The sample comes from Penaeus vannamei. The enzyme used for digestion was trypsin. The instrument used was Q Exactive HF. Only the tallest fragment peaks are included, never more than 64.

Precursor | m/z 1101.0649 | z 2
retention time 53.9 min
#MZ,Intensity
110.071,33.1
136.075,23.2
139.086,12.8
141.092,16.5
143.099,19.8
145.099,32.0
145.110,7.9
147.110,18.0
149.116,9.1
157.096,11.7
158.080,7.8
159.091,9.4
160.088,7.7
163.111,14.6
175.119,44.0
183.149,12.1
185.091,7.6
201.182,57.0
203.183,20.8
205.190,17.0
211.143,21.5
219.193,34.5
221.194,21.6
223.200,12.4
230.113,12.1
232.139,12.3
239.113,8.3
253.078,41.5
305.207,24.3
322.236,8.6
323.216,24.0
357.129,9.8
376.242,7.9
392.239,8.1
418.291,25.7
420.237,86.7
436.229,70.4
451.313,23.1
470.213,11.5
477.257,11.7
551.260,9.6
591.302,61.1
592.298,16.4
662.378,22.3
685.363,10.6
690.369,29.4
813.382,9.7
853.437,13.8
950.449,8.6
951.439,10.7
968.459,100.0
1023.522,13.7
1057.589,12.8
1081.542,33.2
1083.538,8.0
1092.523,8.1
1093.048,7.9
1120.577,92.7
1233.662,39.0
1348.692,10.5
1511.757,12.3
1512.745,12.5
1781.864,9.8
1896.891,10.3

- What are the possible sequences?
  (itraq8)-DGNVYDIPPLYVDFNR
Certainty: 99%

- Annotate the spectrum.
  {"136.075": "immonium Y", "175.119": "y1", "183.149": "internal-IP-CO", "211.143": "internal-IP", "392.239": "a1", "420.237": "b1", "436.229": "y3", "477.257": "b2", "551.260": "y4", "591.302": "b3", "662.378": "a4", "690.369": "b4", "813.382": "y6", "853.437": "b5", "950.449": "b6-H2O", "951.439": "b6-NH3", "968.459": "b6", "1023.522": "y8", "1081.542": "b7", "1120.577": "y9", "1233.662": "y10", "1348.692": "y11", "1511.757": "y12", "1781.864": "y15"}

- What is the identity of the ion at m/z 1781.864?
  The signal at m/z 1781.864 corresponds to y15, namely the last 15 residues (GNVYDIPPLYVDFNR), charge 1+.

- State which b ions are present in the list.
  b1, b2, b3, b4, b5, b6 and b7.

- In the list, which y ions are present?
  y1, y3, y4, y6, y8, y9, y10, y11, y12 and y15.